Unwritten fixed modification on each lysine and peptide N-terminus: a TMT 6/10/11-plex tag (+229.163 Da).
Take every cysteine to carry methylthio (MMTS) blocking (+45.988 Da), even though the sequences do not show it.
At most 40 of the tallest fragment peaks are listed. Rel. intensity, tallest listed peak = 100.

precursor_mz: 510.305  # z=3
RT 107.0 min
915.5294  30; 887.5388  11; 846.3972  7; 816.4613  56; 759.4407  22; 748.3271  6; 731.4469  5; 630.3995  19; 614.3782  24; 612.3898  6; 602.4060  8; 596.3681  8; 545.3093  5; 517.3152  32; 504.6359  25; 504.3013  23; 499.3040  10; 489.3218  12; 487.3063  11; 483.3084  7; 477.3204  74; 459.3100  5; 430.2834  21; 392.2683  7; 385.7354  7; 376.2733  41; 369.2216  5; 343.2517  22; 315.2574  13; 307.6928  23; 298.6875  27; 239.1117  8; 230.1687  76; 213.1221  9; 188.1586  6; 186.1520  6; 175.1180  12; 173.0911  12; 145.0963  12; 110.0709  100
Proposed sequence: LSSLEGVHTK - almost certain
Neutral mass: 1527.893 Da
Residues whose order the peaks leave open: none
Assigned peaks:
915.5294  30 "b(7)"; 887.5388  11 "a(7)"; 846.3972  7 "n/a"; 816.4613  56 "b(6)"; 759.4407  22 "b(5)"; 748.3271  6 "n/a"; 731.4469  5 "a(5)"; 630.3995  19 "b(4)"; 614.3782  24 "y(3)"; 612.3898  6 "b(4)-H2O"; 602.4060  8 "a(4)"; 596.3681  8 "y(3)-H2O"; 545.3093  5 "n/a"; 517.3152  32 "b(3)"; 504.6359  25 "precursor-H2O 3+ 13C"; 504.3013  23 "precursor-H2O 3+"; 499.3040  10 "b(3)-H2O"; 489.3218  12 "a(3)"; 487.3063  11 "n/a"; 483.3084  7 "n/a"; 477.3204  74 "y(2)"; 459.3100  5 "y(2)-H2O"; 430.2834  21 "b(2)"; 392.2683  7 "n/a"; 385.7354  7 "y(5) 2+"; 376.2733  41 "y(1)"; 369.2216  5 "n/a"; 343.2517  22 "b(1)"; 315.2574  13 "a(1)"; 307.6928  23 "y(3) 2+"; 298.6875  27 "y(3)-H2O 2+"; 239.1117  8 "int. HT"; 230.1687  76 "intact tag"; 213.1221  9 "n/a"; 188.1586  6 "n/a"; 186.1520  6 "n/a"; 175.1180  12 "n/a"; 173.0911  12 "n/a"; 145.0963  12 "n/a"; 110.0709  100 "imm H"

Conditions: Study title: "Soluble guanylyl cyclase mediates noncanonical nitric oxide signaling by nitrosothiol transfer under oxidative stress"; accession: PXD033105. Species in the dataset: Mus musculus and Rattus norvegicus. Digestion was done with trypsin. Measurements were performed with Q Exactive HF as the instrument.